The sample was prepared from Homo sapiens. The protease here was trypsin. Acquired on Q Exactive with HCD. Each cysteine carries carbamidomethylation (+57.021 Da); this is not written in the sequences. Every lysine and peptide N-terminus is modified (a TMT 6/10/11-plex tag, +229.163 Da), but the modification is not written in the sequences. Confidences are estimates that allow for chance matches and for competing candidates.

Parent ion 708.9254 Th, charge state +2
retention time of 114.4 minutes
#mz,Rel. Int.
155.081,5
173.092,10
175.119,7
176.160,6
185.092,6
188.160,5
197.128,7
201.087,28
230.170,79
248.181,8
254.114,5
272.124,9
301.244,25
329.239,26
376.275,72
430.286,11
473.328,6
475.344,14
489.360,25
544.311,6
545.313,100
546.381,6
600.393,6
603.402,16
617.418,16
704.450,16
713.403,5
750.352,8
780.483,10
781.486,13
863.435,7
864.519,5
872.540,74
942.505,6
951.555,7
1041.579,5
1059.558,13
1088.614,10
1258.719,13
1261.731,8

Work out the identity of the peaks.
376.275,y1 +K
475.344,y2 +V
546.381,y3 +A
603.402,y4 +G
704.450,y5 +T
872.540,y7 +PA
1088.614,y9 +TD
329.239,b1 +V
430.286,b2 +T
545.313,b3 +D
713.403,b5 +PA
942.505,b8 +TGA
1041.579,b9 +V
301.244,a1
155.081,internal-AT-H2O
173.092,internal-AT
230.170,intact tag

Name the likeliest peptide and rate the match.
VTDPATGAVK
P(correct): 0.99

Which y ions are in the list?
y1, y2, y3, y4, y5, y7 and y9.

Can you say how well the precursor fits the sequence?
The m/z calculates to 708.9268, so the error is -1.9 ppm.